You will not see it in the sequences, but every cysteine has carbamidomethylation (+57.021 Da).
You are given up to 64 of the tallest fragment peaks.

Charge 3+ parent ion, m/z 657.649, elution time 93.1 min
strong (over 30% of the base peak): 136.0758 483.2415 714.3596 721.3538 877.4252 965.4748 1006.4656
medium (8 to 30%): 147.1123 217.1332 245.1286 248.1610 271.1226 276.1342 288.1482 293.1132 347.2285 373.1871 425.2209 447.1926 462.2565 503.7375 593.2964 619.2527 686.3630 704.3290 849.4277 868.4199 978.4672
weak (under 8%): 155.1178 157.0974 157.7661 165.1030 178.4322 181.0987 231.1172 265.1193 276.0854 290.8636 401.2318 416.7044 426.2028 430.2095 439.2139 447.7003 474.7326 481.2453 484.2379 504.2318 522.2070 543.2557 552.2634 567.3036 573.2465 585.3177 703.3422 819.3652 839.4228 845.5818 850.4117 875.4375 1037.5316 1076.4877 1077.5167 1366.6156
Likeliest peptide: MRLPSEYEPFQMDVTK
Chance of being right: 99%
PTMs: none; Formula: C87H135N21O27S2; Calculated mass: 1969.9278 Da; Explained intensity: 91%; Bonds covered: 13 of 15; Protein: Angiotensin-converting enzyme (NEMVEDRAFT_v1g240958, A7RVF2); Species: Nematostella vectensis
Peak identities:
ion	m/z
Imm-Y	136.0758
y1	147.1123
PF-CO internal	217.1332
PF internal	245.1286
y2	248.1610
EY-CO internal	265.1193
b2-NH3	271.1226
FQ internal	276.1342
b2	288.1482
EY internal	293.1132
y3	347.2285
PFQ internal	373.1871
b3	401.2318
y7-NH3(2+)	426.2028
b7-H2O(2+)	430.2095
b7(2+)	439.2139
MDVT internal	447.1926
y4	462.2565
y8-NH3(2+)	474.7326
y8(2+)	483.2415
b8(2+)	503.7375
b9-H2O(2+)	543.2557
b9(2+)	552.2634
b5-H2O	567.3036
b5	585.3177
y5	593.2964
PFQMD internal	619.2527
a6	686.3630
y6-H2O	703.3422
y6-NH3	704.3290
b6	714.3596
y6	721.3538
a7	849.4277
y7-H2O	850.4117
y7	868.4199
b7	877.4252
y8	965.4748
a8	978.4672
b8	1006.4656

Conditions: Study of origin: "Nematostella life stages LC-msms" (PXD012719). The specimen is from Nematostella vectensis. The sample was digested using trypsin. Peptides were fragmented with HCD and the spectra were recorded on Q Exactive.